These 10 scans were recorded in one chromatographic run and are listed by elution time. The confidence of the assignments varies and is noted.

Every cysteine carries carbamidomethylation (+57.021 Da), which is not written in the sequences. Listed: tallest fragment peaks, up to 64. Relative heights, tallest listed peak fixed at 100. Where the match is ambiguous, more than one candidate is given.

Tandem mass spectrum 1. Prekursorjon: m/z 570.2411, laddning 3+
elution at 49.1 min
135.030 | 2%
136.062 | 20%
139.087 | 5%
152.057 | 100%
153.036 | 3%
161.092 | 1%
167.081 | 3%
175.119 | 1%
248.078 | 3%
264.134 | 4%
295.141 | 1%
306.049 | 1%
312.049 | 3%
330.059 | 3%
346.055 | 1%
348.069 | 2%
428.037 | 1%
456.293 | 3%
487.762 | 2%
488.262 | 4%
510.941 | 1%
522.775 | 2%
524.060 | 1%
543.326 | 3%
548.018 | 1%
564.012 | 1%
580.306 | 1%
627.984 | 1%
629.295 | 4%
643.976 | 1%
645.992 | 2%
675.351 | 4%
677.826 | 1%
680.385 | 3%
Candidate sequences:
1. TSS[Phospho]PPSS[Phospho]PQHSPALR: 50%
2. TS[Phospho]SPPSS[Phospho]PQHSPALR: 20%
3. T[Phospho]SSPPSS[Phospho]PQHSPALR: 10%
The doubt is over which residue is modified.
Fragment ions (best match):
| m/z | ion |
|---|---|
| 161.092 | a2 |
| 175.119 | y1 |
| 456.293 | y4 |
| 487.762 | y9-H3PO4^2 |
| 543.326 | y5 |
| 680.385 | y6 |

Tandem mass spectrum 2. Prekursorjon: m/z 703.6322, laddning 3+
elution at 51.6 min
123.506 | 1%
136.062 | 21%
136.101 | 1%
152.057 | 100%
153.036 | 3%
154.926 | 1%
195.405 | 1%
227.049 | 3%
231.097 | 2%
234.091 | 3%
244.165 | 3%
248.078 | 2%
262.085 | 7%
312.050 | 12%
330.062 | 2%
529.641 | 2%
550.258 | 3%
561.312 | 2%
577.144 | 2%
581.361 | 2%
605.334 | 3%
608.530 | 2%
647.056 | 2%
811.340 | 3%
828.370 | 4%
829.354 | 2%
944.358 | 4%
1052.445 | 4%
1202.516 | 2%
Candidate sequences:
1. TCPVHESPSGIDTSETS[Phospho]PK: 60%
2. TCPVHESPSGIDTS[Phospho]ETSPK: 15%
3. TCPVHESPSGIDTSET[Phospho]SPK: 10%
4. TCPVHESPSGIDT[Phospho]SETSPK: 5%
The doubt is over which residue is modified.
From protein: GON-4-like protein (GON4L, Q3T8J9) | Taxon: Homo sapiens
Fragment ions (best match):
| m/z | ion |
|---|---|
| 234.091 | a2 |
| 244.165 | y2 |
| 262.085 | b2 |
| 811.340 | b7 |
| 944.358 | y8 |
| 1052.445 | b10 |

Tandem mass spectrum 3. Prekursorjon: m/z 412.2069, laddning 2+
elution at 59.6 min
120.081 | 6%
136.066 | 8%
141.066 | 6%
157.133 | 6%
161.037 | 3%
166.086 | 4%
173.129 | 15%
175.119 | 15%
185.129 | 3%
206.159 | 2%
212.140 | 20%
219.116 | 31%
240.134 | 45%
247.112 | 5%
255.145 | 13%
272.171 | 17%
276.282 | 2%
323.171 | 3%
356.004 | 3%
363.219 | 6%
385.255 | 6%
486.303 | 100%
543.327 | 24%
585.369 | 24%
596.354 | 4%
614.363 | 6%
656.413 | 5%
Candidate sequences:
1. S[Phospho]AVTLPR: 99%
Bonds covered: 6 of 6 | From protein: MAP7 domain-containing protein 1 (MAP7D1, Q3KQU3) | Taxon: Homo sapiens
Fragment ions:
| m/z | ion |
|---|---|
| 141.066 | b2-H3PO4 |
| 175.119 | y1 |
| 240.134 | b3-H3PO4 |
| 255.145 | y2-NH3 |
| 272.171 | y2 |
| 363.219 | prec-H3PO4^2 |
| 385.255 | y3 |
| 486.303 | y4 |
| 585.369 | y5 |
| 656.413 | y6 |

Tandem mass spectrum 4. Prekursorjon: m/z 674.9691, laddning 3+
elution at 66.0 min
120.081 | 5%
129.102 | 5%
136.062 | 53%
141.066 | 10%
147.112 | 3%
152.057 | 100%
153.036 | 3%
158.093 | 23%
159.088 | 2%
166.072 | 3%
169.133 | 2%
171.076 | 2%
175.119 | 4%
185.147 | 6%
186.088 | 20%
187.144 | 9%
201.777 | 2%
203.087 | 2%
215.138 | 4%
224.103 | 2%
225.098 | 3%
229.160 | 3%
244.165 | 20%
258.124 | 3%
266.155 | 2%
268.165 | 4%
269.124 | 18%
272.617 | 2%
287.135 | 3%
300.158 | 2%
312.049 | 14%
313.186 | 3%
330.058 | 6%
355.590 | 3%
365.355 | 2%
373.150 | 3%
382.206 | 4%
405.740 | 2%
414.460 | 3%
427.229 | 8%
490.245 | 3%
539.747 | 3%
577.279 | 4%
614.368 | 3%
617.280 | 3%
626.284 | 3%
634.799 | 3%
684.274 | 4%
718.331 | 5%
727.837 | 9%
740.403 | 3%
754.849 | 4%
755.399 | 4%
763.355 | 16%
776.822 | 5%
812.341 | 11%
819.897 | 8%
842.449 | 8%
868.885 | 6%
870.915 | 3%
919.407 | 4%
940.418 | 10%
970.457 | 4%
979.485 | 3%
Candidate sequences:
1. NATLAWDSSHSSIQNS[Phospho]PK: 98%
Bonds covered: 7 of 17 | From protein: ATP-binding cassette sub-family C member 5 (ABCC5, O15440) | Taxon: Homo sapiens
Fragment ions:
| m/z | ion |
|---|---|
| 129.102 | y1-H2O |
| 147.112 | y1 |
| 158.093 | a2 |
| 186.088 | b2 |
| 244.165 | y2 |
| 269.124 | b3-H2O |
| 287.135 | b3 |
| 313.186 | y3-H3PO4 |
| 373.150 | internal AWD |
| 382.206 | b4-H2O |
| 427.229 | y4-H3PO4 |
| 490.245 | y9-H3PO4^2 |
| 577.279 | y11-H3PO4^2 |
| 634.799 | y12-H3PO4^2 |
| 727.837 | y13-H3PO4^2 |
| 755.399 | y7-H3PO4 |
| 763.355 | y14-H3PO4^2 |
| 776.822 | y13^2 |
| 812.341 | y14^2 |
| 819.897 | y15-H3PO4^2 |
| 868.885 | y15^2 |
| 919.407 | y16^2 |
| 940.418 | y8 |
| 979.485 | y9-H3PO4 |

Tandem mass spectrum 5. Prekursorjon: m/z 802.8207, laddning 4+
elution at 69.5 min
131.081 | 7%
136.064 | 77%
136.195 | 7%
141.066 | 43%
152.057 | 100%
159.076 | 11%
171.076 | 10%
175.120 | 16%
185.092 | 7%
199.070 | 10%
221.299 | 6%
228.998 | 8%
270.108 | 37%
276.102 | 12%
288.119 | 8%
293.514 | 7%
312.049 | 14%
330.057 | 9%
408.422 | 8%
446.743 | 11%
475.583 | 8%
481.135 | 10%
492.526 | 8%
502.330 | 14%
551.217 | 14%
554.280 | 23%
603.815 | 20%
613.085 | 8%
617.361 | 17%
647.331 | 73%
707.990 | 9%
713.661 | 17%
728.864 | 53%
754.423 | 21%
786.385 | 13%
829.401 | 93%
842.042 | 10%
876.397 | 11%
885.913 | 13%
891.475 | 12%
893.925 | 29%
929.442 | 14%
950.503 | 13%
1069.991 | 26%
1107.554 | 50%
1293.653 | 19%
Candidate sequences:
1. GTEPS[Phospho]TDGETS[Phospho]EAESNYSVSEHHDTILR: 20%
2. GTEPST[Phospho]DGETS[Phospho]EAESNYSVSEHHDTILR: 15%
3. GTEPSTDGET[Phospho]S[Phospho]EAESNYSVSEHHDTILR: 15%
4. GTEPS[Phospho]TDGET[Phospho]SEAESNYSVSEHHDTILR: 15%
The doubt is over which residue is modified.
Fragment ions (best match):
| m/z | ion |
|---|---|
| 131.081 | a2 |
| 141.066 | b2-H2O |
| 159.076 | b2 |
| 175.120 | y1 |
| 270.108 | b3-H2O |
| 288.119 | b3 |
| 481.135 | internal PS[Phospho]TD |
| 502.330 | y4 |
| 554.280 | y9^2 |
| 603.815 | y10^2 |
| 617.361 | y5 |
| 647.331 | y11^2 |
| 728.864 | y12^2 |
| 754.423 | y6 |
| 829.401 | y14^2 |
| 891.475 | y7 |
| 893.925 | y15^2 |
| 929.442 | y16^2 |
| 1107.554 | y9 |
| 1293.653 | y11 |

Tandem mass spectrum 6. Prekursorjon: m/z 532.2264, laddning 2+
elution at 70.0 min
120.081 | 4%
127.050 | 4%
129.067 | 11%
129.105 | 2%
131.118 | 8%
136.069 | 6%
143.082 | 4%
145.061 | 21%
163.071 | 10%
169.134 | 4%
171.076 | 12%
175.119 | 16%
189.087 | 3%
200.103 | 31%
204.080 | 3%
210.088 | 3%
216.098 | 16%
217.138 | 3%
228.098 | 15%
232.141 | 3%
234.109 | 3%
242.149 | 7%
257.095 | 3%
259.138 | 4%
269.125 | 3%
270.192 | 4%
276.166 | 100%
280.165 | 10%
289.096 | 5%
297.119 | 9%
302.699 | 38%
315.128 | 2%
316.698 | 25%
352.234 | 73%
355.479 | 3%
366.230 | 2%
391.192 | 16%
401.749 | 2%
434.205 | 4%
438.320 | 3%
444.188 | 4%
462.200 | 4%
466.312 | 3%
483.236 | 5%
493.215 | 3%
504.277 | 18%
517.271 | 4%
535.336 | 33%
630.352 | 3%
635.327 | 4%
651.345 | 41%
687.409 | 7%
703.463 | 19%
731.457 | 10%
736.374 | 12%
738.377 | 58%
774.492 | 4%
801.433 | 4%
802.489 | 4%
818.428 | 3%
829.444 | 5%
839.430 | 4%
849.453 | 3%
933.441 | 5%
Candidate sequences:
1. GS[Phospho]TSFLDTR: 85%
2. GST[Phospho]SFLDTR: 15%
The doubt is over which residue is modified.
Bonds covered: 7 of 8 | From protein: Carabin (TBC1D10C, Q8IV04) | Taxon: Homo sapiens
Fragment ions (best match):
| m/z | ion |
|---|---|
| 120.081 | imm. F |
| 127.050 | b2-H3PO4 |
| 175.119 | y1 |
| 228.098 | b3-H3PO4 |
| 259.138 | y2-NH3 |
| 276.166 | y2 |
| 315.128 | b4-H3PO4 |
| 391.192 | y3 |
| 462.200 | b5-H3PO4 |
| 483.236 | prec-H3PO4^2 |
| 504.277 | y4 |
| 651.345 | y5 |
| 738.377 | y6 |
| 839.430 | y7 |

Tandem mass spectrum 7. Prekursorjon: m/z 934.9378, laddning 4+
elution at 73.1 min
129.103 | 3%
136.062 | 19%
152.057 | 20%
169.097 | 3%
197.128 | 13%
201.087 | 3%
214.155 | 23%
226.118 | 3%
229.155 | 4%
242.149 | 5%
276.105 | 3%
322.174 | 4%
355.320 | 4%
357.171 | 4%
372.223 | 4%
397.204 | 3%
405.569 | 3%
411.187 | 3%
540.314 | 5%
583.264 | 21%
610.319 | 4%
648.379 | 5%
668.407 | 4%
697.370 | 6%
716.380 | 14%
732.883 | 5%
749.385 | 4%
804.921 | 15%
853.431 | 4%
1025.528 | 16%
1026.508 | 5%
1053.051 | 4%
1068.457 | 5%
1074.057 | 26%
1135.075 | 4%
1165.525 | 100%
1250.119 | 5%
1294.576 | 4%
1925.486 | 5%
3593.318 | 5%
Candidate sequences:
1. QLPALDGSLM[Oxidation]GPES[Phospho]PPAQEEEAPVS[Phospho]PHKKPAPQK: 45%
2. QLPALDGS[Phospho]LM[Oxidation]GPESPPAQEEEAPVS[Phospho]PHKKPAPQK: 15%
The doubt is over which residue is modified.
Fragment ions (best match):
| m/z | ion |
|---|---|
| 129.103 | y1-H2O |
| 214.155 | a2 |
| 242.149 | b2 |
| 322.174 | b3-NH3 |
| 372.223 | y3 |
| 397.204 | internal PALD |
| 540.314 | y5 |
| 648.379 | y12-H3PO4^2 |
| 668.407 | y6 |
| 697.370 | y12^2 |
| 732.883 | y13^2 |
| 1025.528 | y19-H3PO4^2 |
| 1074.057 | y20-H3PO4^2 |

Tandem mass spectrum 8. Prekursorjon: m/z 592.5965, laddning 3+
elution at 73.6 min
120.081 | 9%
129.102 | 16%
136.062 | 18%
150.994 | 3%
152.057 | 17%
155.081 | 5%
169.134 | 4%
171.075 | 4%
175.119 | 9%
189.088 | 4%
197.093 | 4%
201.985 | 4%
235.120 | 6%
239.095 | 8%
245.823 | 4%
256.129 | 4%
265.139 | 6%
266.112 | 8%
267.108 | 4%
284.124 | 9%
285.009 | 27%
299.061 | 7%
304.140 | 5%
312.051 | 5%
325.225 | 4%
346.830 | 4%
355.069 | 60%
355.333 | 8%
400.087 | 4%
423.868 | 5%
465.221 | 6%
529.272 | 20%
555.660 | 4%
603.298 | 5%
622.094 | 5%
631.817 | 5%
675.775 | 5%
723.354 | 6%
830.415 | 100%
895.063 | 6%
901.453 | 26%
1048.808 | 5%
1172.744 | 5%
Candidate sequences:
1. [Acetyl]-ATSATS[Phospho]PHAPGFPAEGR: 55%
2. [Acetyl]-AT[Phospho]SATSPHAPGFPAEGR: 15%
3. [Acetyl]-ATS[Phospho]ATSPHAPGFPAEGR: 10%
4. [Acetyl]-ATSAT[Phospho]SPHAPGFPAEGR: 5%
The doubt is over which residue is modified.
From protein: tRNA:m(4)X modification enzyme TRM13 homolog (TRMT13, Q9NUP7) | Taxon: Homo sapiens
Fragment ions (best match):
| m/z | ion |
|---|---|
| 120.081 | imm. F |
| 175.119 | y1 |
| 197.093 | b2-H2O |
| 265.139 | y5^2 |
| 284.124 | b3-H2O |
| 529.272 | y5 |
| 830.415 | y8 |
| 901.453 | y9 |

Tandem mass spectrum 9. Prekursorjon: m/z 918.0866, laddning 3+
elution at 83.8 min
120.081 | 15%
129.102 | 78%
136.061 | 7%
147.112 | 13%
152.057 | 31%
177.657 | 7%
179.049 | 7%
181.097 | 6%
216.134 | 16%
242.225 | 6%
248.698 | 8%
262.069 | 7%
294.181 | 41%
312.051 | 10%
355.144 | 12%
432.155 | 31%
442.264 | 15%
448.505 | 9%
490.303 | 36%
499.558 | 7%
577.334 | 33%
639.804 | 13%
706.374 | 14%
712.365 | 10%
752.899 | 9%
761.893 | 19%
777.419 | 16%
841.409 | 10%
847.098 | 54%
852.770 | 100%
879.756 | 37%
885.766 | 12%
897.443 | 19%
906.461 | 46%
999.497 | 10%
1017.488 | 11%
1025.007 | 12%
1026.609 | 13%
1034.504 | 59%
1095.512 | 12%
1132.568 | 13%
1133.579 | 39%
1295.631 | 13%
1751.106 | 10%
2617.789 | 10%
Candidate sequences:
1. EGALS[Phospho]RVSDES[Phospho]LSKVQEAESPVFK: 35%
2. EGALS[Phospho]RVSDESLS[Phospho]KVQEAESPVFK: 25%
3. EGALSRVS[Phospho]DES[Phospho]LSKVQEAESPVFK: 15%
4. EGALSRVS[Phospho]DESLS[Phospho]KVQEAESPVFK: 10%
The doubt is over which residue is modified.
From protein: Sodium-dependent phosphate transporter 2 (SLC20A2, Q08357) | Taxon: Homo sapiens
Fragment ions (best match):
| m/z | ion |
|---|---|
| 120.081 | imm. F |
| 129.102 | y1-H2O |
| 147.112 | y1 |
| 294.181 | y2 |
| 490.303 | y4 |
| 577.334 | y5 |
| 706.374 | y6 |
| 777.419 | y7 |
| 897.443 | b9-H3PO4 |
| 906.461 | y8 |
| 1017.488 | y9-NH3 |
| 1034.504 | y9 |
| 1133.579 | y10 |

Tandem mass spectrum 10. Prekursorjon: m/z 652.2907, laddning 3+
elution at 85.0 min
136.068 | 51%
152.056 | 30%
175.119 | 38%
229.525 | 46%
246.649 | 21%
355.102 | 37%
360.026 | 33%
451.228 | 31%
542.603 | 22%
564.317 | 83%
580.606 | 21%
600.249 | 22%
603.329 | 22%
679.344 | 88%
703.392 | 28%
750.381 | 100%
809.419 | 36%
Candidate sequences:
1. HLS[Phospho]SLTDNEQADIFER: 50%
2. HLSS[Phospho]LTDNEQADIFER: 25%
3. HLSSLT[Phospho]DNEQADIFER: 15%
The doubt is over which residue is modified.
From protein: TBC1 domain family member 4 (TBC1D4, O60343) | Taxon: Homo sapiens
Fragment ions (best match):
| m/z | ion |
|---|---|
| 175.119 | y1 |
| 451.228 | y3 |
| 564.317 | y4 |
| 679.344 | y5 |
| 750.381 | y6 |

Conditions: Source organism: Homo sapiens. Conditions of this sample: strain: Nalm-6; material: leukaemia cells isolated from co-culture; health: acute lymphoblastic leukaemia; medium: RPMI 1640 with 10% FBS; extract: phosphopeptides (TiO2 enrichment). Protease: trypsin. The instrument used was Q Exactive.